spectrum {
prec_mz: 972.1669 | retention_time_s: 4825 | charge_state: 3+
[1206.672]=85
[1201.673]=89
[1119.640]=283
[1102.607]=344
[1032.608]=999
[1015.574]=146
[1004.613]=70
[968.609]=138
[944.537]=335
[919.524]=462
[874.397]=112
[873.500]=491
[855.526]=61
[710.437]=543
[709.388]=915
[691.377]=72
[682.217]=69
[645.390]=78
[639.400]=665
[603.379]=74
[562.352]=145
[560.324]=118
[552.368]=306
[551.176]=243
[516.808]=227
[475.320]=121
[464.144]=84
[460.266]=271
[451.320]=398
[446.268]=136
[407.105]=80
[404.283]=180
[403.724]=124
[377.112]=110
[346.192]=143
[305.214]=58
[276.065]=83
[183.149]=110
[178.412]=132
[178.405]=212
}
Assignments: 451.320 y1 +K(tmtpro), 552.368 y2 +T, 639.400 y3 +S, 710.437 y4 +A, 873.500 y5 +Y, 944.537 y6 +A, 1015.574 y7 +A, 1102.607 y8 +S, 1201.673 y9 +V, 404.283 b1 +(tmtpro)-V, 475.320 b2 +A, 562.352 b3 +S, 709.388 b4 +M(ox), 919.524 b6 +PL, 1032.608 b7 +I, 1119.640 b8 +S, 1206.672 b9 +S, 645.390 b4-CH4SO, 691.377 b4-H2O, 855.526 b6-CH4SO, 968.609 b7-CH4SO, 1004.613 a7, 276.065 internal-C(cam)D, 377.112 internal-TC(cam)D, 407.105 internal-C(cam)DM, 464.144 internal-STC(cam)D, 305.214 cleaved tag
Assignment: (tmtpro)-VASM(ox)PLISSTC(cam)DMVSAAYASTK(tmtpro) (99%)
Mods: a TMTpro tag on the N-terminus, oxidation on M4, carbamidomethylation on C11 and a TMTpro tag on K22
Molecular formula: C112[13C]14H210N26[15N]4O41S3
Mass error: +0.2 ppm
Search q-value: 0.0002
Taxon: Homo sapiens
Neutral mass: 2913.479 Da
Residues whose order the peaks leave open: P5-L6, T10-M13

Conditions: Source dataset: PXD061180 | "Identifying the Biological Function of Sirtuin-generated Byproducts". Organism: Homo sapiens. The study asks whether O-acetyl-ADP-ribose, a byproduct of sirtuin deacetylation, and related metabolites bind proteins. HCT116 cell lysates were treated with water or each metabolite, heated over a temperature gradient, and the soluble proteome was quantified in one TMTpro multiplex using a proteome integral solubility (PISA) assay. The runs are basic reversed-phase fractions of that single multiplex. For digestion, trypsin was used. Instrument = Orbitrap Fusion Lumos; fragmentation = HCD.